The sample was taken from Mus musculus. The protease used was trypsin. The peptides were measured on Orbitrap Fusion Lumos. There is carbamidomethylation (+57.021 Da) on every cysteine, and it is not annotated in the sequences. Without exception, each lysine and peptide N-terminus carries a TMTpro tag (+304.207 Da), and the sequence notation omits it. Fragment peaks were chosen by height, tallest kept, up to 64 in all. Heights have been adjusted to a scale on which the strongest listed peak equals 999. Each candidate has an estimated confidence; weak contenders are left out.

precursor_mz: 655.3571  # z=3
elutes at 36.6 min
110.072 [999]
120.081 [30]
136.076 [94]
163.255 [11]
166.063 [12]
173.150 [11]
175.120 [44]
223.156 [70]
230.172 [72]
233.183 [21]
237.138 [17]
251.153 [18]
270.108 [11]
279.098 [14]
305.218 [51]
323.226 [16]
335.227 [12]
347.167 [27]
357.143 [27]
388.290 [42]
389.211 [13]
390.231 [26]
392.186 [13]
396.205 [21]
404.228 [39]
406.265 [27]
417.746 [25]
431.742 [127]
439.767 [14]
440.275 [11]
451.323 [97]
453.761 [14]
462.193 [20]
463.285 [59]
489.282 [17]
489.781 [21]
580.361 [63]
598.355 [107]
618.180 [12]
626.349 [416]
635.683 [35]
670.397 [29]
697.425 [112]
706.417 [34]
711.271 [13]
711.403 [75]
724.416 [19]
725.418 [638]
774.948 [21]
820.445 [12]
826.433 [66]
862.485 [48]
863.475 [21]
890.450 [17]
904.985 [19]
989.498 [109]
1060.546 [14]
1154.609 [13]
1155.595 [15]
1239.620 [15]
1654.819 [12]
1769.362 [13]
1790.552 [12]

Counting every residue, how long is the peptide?
Length: 11 residues.

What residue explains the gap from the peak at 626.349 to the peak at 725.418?
Spacing 99.069 -> valine (V), residue mass 99.068.

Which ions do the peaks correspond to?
{"451.323": "y1 +K", "580.361": "y2 +E", "711.403": "y3 +M", "826.433": "y4 +D", "989.498": "y5 +Y", "406.265": "b1 +T", "463.285": "b2 +G", "626.349": "b3 +Y", "725.418": "b4 +V", "862.485": "b5 +H", "431.742": "b5 2+", "598.355": "a3", "697.425": "a4", "223.156": "internal HI-CO", "237.138": "internal VH", "251.153": "internal HI", "279.098": "internal YD", "392.186": "internal IYD", "110.072": "Imm-H", "136.076": "Imm-Y", "305.218": "tag ion"}

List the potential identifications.
TGYVHIYDMEK [0.99]

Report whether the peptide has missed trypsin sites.
Missed cleavages: none.